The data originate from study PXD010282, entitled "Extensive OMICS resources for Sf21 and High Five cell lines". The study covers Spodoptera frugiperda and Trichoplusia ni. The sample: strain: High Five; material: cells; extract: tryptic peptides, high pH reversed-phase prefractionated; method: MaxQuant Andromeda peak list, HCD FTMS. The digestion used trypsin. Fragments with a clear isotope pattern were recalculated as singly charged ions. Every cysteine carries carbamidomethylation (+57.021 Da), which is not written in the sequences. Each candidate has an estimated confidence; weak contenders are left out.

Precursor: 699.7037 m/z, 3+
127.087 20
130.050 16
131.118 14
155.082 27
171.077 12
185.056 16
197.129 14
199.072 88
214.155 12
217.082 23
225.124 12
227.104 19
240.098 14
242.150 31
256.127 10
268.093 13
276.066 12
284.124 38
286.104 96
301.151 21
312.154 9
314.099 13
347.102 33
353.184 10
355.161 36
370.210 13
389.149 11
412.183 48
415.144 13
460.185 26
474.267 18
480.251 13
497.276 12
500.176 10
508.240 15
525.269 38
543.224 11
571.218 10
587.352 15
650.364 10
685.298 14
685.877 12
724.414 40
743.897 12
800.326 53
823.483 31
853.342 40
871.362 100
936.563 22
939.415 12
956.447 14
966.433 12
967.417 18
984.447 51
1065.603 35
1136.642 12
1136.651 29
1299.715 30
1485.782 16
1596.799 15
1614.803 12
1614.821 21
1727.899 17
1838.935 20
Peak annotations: y4 (474.267), y5 (587.352), y6 (724.414), y7 (823.483), y8 (936.563), y9 (1065.603), y10 (1136.642), y11 (1299.715), y11++ (650.364), y12++ (685.877), y13 (1485.782), y14 (1614.821), y15 (1727.899), b2 (242.150), b3 (370.210), y14-H2O (1596.799), y16-NH3 (1838.935), b2-NH3 (225.124), b3-NH3 (353.184), a2 (214.155)
Potential peptides:
1. IQQLEN(deam)AYAELVHLAVER [very high]
PTMs: deamidation on N6
Error: -0.5 ppm
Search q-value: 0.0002
Measured neutral mass: 2096.089 Da